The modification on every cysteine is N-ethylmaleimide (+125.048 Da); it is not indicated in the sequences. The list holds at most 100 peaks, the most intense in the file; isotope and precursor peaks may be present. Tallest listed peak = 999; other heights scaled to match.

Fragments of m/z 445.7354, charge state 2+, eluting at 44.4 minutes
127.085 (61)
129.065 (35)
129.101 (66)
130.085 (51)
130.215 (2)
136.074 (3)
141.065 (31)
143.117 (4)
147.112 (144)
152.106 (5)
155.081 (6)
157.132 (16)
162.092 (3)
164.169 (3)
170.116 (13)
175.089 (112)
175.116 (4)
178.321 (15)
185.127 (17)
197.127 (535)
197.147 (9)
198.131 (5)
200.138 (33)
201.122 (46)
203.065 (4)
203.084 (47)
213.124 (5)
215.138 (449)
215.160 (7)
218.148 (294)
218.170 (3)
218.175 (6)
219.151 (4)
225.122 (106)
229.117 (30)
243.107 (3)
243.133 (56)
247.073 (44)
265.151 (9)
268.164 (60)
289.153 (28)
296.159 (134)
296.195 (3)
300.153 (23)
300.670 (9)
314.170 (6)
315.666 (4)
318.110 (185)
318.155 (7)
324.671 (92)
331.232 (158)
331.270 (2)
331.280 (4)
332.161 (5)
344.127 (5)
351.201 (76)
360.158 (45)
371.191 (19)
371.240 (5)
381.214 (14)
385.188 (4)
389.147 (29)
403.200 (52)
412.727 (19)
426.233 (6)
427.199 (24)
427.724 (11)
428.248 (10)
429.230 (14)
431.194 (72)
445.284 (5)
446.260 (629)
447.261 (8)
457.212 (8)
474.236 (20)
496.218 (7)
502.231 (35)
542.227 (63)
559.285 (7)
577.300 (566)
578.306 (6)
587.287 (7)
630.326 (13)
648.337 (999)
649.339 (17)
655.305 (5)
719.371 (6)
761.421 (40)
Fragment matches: 147.11 -> y1 +K, 218.15 -> y2 +A, 331.23 -> y3 +I, 577.30 -> y5 +MD, 289.15 -> y5²⁺, 648.34 -> y6 +A, 324.67 -> y6²⁺, 761.42 -> y7 +L, 381.21 -> y7²⁺, 243.13 -> b2 +EL, 314.17 -> b3 +A, 129.10 -> y1-H2O, 130.09 -> y1-NH3, 200.14 -> y2-H2O, 201.12 -> y2-NH3, 428.25 -> y4-H2O, 429.23 -> y4-NH3, 559.29 -> y5-H2O, 630.33 -> y6-H2O, 315.67 -> y6-H2O²⁺, 225.12 -> b2-H2O, 296.16 -> b3-H2O, 427.20 -> b4-H2O, 542.23 -> b5-H2O, 655.31 -> b6-H2O, 215.14 -> a2, 157.13 -> LA-CO internal, 175.09 -> AM-CO internal, 185.13 -> LA internal, 203.08 -> AM internal, 229.12 -> DI internal, 247.07 -> MD internal, 300.15 -> DIA internal, 318.11 -> AMD internal, 360.16 -> MDI internal, 431.19 -> LAMD internal, 219.15 -> y2 isotope, 578.31 -> y5 isotope, 649.34 -> y6 isotope
Peptide call: ELAMDIAK
Posterior probability: 0.99
Modifications: none
Molecular formula: C38H67N9O13S
Precursor error: -1.9 ppm
Precursor neutral mass: 889.456 Da
Order not fixed by the main ion series: M4-D5

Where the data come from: The study's record names Yarrowia lipolytica and Rhodotorula toruloides. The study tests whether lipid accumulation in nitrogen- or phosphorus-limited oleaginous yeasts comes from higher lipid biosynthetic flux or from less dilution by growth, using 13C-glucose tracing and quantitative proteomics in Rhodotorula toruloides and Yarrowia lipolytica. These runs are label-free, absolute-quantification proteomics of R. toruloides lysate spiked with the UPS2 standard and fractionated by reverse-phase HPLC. Sample details: strain: IFO0880; material: cells; method: label-free data-dependent acquisition, Orbitrap Fusion Lumos. The protease here was trypsin. Tandem mass spectra were obtained by HCD.